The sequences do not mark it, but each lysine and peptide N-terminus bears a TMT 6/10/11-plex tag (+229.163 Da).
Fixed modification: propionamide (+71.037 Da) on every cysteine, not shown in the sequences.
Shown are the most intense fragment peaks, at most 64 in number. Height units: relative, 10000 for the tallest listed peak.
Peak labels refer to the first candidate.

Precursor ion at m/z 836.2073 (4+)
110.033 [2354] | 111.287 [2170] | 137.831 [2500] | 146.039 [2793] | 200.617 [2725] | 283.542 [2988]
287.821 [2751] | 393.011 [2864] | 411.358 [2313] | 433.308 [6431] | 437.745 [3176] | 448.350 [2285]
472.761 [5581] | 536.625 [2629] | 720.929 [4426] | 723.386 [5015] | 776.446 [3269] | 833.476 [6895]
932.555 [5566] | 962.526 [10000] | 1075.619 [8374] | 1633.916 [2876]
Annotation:
ion	m/z
y2	433.308
y6	776.446
y7	833.476
y8	932.555
y13 2+	720.929
b7	962.526
b8	1075.619
Ranking:
1. LQDAFSAIGQNADLDLPQIAVVGGQSAGK [0.60]

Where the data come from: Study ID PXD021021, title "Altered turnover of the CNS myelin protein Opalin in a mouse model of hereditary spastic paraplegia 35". The analysed material came from Mus musculus. Experimental condition: material: brain myelin; mixed conditions: wild type and FA2H knockout at 6, 13 and 17 months. Digestion protease: trypsin. Acquired on LTQ Orbitrap Velos. Multiply charged fragments may be listed at their singly charged m/z, since the data were charge-deconvoluted.